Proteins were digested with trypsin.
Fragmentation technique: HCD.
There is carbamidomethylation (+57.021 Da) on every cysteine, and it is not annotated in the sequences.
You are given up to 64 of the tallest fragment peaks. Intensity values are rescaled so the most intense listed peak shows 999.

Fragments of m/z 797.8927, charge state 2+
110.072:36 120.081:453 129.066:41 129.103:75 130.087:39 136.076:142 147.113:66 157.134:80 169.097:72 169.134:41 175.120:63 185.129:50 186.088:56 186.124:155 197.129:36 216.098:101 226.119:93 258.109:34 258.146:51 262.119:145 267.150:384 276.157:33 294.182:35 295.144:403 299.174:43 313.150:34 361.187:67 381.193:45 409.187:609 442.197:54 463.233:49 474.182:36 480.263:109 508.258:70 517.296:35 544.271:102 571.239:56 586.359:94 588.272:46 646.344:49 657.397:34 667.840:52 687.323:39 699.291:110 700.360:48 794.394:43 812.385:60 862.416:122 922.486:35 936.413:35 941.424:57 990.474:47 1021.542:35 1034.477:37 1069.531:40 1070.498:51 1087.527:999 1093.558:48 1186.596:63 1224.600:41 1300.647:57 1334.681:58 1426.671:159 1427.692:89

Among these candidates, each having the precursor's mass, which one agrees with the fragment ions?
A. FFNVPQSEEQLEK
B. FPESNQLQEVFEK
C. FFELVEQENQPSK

Choose A, FFNVPQSEEQLEK. Matches (b and y ions) = 13 for A, 2 for B and 3 for C.

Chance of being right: 99%
Assignments: 120.08 Imm-F, 129.10 y(1)-H2O+, 130.09 y(1)-NH3+, 147.11 y(1)+, 169.13 int. VP-CO, 197.13 int. VP, 216.10 int. QS, 226.12 int. PQ, 258.11 int. EQ, 258.15 y(2)-H2O+, 262.12 int. FN, 267.15 a(2)+, 276.16 y(2)+, 295.14 b(2)+, 313.15 int. PQS, 361.19 int. FNV, 381.19 a(3)+, 409.19 b(3)+, 442.20 int. PQSE, 474.18 int. QSEE, 480.26 a(4)+, 508.26 b(4)+, 517.30 y(4)+, 544.27 y(9)++, 571.24 int. PQSEE, 646.34 y(5)+, 699.29 int. PQSEEQ, 862.42 y(7)+, 990.47 y(8)+, 1070.50 y(9)-NH3+, 1087.53 y(9)+, 1186.60 y(10)+, 1300.65 y(11)+